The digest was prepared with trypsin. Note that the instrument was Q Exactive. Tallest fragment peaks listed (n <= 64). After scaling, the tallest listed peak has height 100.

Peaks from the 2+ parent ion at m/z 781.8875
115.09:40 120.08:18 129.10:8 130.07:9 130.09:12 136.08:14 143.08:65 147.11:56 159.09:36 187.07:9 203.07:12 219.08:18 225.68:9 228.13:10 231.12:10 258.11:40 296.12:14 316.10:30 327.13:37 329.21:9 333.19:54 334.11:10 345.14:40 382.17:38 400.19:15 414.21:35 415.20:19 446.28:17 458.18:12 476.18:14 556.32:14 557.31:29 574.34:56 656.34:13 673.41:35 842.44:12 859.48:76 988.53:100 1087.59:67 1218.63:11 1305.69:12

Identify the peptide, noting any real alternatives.
AADSMVEWVQLWK (prob. 0.99)

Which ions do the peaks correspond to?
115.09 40 a2
120.08 18 ?
129.10 8 y1-H2O
130.07 9 ?
130.09 12 y1-NH3
136.08 14 ?
143.08 65 b2
147.11 56 y1
159.09 36 imm. W
187.07 9 internal AD
203.07 12 internal DS
219.08 18 internal SM
225.68 9 ?
228.13 10 internal VQ
231.12 10 internal MV
258.11 40 b3
296.12 14 ?
316.10 30 internal DSM-H2O
327.13 37 b4-H2O
329.21 9 ?
333.19 54 y2
334.11 10 internal DSM
345.14 40 b4
382.17 38 ?
400.19 15 ?
414.21 35 internal WVQ
415.20 19 internal VEW
446.28 17 y3
458.18 12 b5-H2O
476.18 14 b5
556.32 14 ?
557.31 29 y4-NH3
574.34 56 y4
656.34 13 ?
673.41 35 y5
842.44 12 ?
859.48 76 y6
988.53 100 y7
1087.59 67 y8
1218.63 11 y9
1305.69 12 ?

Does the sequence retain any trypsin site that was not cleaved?
No missed sites.

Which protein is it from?
UDP-arabinopyranose mutase (A0A3Q7G570), residues 330 to 342.

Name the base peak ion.
m/z 988.53 is identified as y7, representing the last 7 residues (EWVQLWK), charge 1+.